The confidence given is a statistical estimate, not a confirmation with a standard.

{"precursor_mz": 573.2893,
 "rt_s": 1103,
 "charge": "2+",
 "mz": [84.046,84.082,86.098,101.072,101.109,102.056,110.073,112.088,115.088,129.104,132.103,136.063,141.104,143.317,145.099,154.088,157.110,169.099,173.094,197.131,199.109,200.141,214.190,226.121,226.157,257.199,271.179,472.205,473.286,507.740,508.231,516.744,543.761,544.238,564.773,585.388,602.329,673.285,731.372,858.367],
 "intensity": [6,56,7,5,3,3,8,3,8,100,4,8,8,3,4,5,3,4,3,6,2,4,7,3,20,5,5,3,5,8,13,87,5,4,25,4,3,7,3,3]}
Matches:
1) REEEEGQRL - very strong, 99%
Chemical formula: C45H76N16O19
Calculated mass: 1144.5473 Da
Error: +14.6 ppm
Taxon: Homo sapiens
Peak annotations: {"84.046": "imm(E-H2O)", "86.098": "imm(L/I)", "101.072": "imm(Q)", "102.056": "imm(E)", "112.088": "imm(R-NH3)", "132.103": "y1", "271.179": "y2-NH3", "473.286": "y4", "507.740": "b8^2+", "544.238": "b4", "564.773": "precursor-NH3^2+", "602.329": "y5", "673.285": "b5", "731.372": "y6", "858.367": "b7"}

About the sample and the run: Organism: Homo sapiens. The sample: strain: HAP1; material: cultured cells; extract: HLA class I immunopeptides (W6/32 immunoprecipitation). The experiment did not involve protease digestion of the sample. Acquisition details: instrument Q Exactive HF, fragmentation HCD.